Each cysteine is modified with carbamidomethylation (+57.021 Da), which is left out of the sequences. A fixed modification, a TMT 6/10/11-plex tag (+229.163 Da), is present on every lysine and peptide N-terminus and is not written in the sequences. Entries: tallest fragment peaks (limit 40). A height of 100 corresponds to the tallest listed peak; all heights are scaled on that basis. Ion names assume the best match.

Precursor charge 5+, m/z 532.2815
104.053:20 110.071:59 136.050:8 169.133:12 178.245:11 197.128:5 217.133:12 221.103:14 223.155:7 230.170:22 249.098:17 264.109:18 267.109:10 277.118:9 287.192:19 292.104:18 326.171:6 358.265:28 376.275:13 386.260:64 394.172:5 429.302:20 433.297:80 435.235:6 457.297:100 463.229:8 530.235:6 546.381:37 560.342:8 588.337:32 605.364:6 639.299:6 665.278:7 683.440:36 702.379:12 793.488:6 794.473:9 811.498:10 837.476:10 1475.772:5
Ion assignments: 376.275 y1; 433.297 y2; 546.381 y3; 683.440 y4; 811.498 y5; 287.192 b1; 386.260 b2; 457.297 b3; 588.337 b4; 702.379 b5; 794.473 y5-NH3; 358.265 a2; 429.302 a3; 560.342 a4; 169.133 internal-PV-CO; 197.128 internal-PV; 249.098 internal-EH-H2O; 267.109 internal-EH; 326.171 internal-PVE; 463.229 internal-PVEH; 530.235 internal-PFGGGN; 104.053 imm M; 110.071 imm H; 230.170 whole tag
Candidates, best first:
- GVAMNPVEHPFGGGNH[+15.9949]QHIGK: long shot
- GVAMNPVEHP[+15.9949]FGGGNHQHIGK: long shot
- GVAMNP[+15.9949]VEHPFGGGNHQHIGK: long shot
- GVAMNPVEH[+15.9949]PFGGGNHQHIGK: long shot
Source protein: Large ribosomal subunit protein uL2 (RPL8, P62917)
Position in protein: 201-221
Organism: Homo sapiens
Observed mass: 2656.371 Da

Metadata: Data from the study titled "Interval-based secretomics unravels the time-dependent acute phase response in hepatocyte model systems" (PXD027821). Derived from Homo sapiens. Sample conditions: material: secretome (cell culture supernatant). Protease: trypsin. Measurements were performed with Q Exactive as the instrument.